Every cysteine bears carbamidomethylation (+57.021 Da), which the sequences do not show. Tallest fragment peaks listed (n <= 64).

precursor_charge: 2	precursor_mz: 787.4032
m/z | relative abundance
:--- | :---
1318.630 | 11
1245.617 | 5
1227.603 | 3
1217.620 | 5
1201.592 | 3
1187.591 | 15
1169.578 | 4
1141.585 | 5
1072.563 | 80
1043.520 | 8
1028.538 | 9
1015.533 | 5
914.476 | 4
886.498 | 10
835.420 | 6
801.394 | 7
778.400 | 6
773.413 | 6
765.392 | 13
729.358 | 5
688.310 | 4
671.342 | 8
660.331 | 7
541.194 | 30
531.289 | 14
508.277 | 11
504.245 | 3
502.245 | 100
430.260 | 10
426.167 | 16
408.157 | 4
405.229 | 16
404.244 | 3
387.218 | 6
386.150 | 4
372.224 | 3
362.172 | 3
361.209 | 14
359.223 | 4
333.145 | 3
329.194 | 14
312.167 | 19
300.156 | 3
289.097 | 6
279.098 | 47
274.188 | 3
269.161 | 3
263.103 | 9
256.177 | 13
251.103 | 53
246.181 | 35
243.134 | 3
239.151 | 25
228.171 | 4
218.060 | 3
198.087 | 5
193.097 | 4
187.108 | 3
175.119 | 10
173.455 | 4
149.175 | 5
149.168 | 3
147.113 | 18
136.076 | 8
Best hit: VRMN(+0.98)GELIETTPGR (secure)
Formula: C65H112N20O23S
Calculated monoisotopic mass: 1572.7930 Da
Precursor mass error: -0.7 ppm
Explained intensity: 53%
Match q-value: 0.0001
Order not fixed by the main ion series: V1-R2, P12-G13
Ions assigned: 175.119 [y(1)] | 329.194 [y(3)] | 531.289 [y(5)] | 660.331 [y(6)] | 773.413 [y(7)] | 886.498 [y(8)] | 1015.533 [y(9)] | 508.277 [y(9)^2+] | 1072.563 [y(10)] | 1187.591 [y(11)] | 1318.630 [y(12)] | 256.177 [b(2)] | 387.218 [b(3)] | 502.245 [b(4)] | 688.310 [b(6)] | 801.394 [b(7)] | 914.476 [b(8)] | 1043.520 [b(9)] | 1245.617 [b(11)] | 312.167 [y(3)-17] | 1169.578 [y(11)-18] | 729.358 [y(13)-17^2+] | 239.151 [b(2)-17] | 1227.603 [b(11)-18] | 359.223 [a(3)] | 1217.620 [a(11)] | 778.400 [precursor-18^2+] | 243.134 [internal EL] | 300.156 [internal GEL]

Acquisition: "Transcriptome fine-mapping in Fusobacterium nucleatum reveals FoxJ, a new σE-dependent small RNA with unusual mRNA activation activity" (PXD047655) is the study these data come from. Sample organism: Fusobacterium nucleatum subsp. nucleatum ATCC 23726. Recorded for this sample: strain: ATCC 23726; material: cells; genome: NZ_CP028109.1. Peptides were produced with trypsin as the protease. Fragment spectra were generated by HCD and measured on Orbitrap Fusion.